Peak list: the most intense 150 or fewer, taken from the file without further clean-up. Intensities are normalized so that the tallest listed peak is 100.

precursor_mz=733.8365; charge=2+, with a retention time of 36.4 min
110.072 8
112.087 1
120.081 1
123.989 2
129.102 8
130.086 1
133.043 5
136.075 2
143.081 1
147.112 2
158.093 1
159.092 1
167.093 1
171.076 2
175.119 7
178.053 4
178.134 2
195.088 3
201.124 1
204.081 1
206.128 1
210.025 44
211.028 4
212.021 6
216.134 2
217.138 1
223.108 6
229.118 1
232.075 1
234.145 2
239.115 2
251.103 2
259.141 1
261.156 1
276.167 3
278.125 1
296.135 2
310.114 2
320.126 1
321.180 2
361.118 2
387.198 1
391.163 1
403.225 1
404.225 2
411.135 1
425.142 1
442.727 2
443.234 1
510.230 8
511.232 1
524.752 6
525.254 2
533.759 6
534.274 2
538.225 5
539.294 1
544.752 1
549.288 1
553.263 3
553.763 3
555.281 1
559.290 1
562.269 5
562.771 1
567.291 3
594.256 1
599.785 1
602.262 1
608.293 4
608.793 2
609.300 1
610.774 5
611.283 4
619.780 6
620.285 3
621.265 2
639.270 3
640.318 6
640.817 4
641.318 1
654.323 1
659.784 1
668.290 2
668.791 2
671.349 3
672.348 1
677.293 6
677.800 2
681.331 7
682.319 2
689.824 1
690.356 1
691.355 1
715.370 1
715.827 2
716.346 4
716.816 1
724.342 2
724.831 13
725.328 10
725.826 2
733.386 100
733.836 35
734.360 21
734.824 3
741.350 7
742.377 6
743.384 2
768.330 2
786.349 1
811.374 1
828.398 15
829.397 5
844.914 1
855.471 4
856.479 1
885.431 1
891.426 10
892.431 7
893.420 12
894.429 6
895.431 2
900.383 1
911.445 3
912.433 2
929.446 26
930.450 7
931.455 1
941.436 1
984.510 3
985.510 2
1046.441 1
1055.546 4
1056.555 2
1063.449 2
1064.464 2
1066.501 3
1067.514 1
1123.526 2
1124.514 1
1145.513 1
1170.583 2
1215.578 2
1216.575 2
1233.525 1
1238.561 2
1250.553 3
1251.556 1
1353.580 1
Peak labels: 175.12 [y1 +R], 276.17 [y2 +T], 404.23 [y3 +Q], 567.29 [y4 +Y], 681.33 [y5 +N], 828.40 [y6 +F], 929.45 [y7 +T], 1066.50 [y8 +H], 533.76 [y8 2+], 1123.53 [y9 +G], 562.27 [y9 2+], 1238.56 [y10 +D], 619.78 [y10 2+], 1353.58 [y11 +D], 677.29 [y11 2+], 229.12 [b2 +LD], 538.23 [b5 +DGH], 639.27 [b6 +T], 786.35 [b7 +F], 900.38 [b8 +N], 1063.45 [b9 +Y], 158.09 [y1-NH3], 259.14 [y2-NH3], 387.20 [y3-NH3], 811.37 [y6-NH3], 911.45 [y7-H2O], 524.75 [y8-H2O 2+], 553.26 [y9-H2O 2+], 610.77 [y10-H2O 2+], 668.29 [y11-H2O 2+], 621.27 [b6-H2O], 768.33 [b7-H2O], 201.12 [a2], 510.23 [a5], 611.28 [a6], 724.83 [p-H2O 2+], 733.84 [p 2+], 167.09 [int. GH-CO], 195.09 [int. GH], 239.12 [int. HT], 278.13 [int. GHT-H2O], 296.14 [int. GHT], 310.11 [int. DGH], 425.14 [int. DDGH], 110.07 [immonium H], 112.09 [immonium R-NH3], 120.08 [immonium F], 136.08 [immonium Y], 511.23 [a5 iso1], 525.25 [y8-H2O 2+ iso1], 553.76 [y9-H2O 2+ iso1], 562.77 [y9 2+ iso1], 620.29 [y10 2+ iso1], 668.79 [y11-H2O 2+ iso1], 677.80 [y11 2+ iso1], 725.33 [p-H2O 2+ iso1], 725.83 [p-H2O 2+ iso2], 829.40 [y6 iso1], 930.45 [y7 iso1], 931.46 [y7 iso2], 1067.51 [y8 iso1]
Proposed sequence: LDDGHTFNYQTR
Confidence: 99%
PTMs: none
Theoretical neutral mass: 1465.6586 Da
Mass error: -0.1 ppm
Residues whose order the peaks leave open: none

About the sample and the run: This one is from Homo sapiens. Ion dissociation was performed by HCD.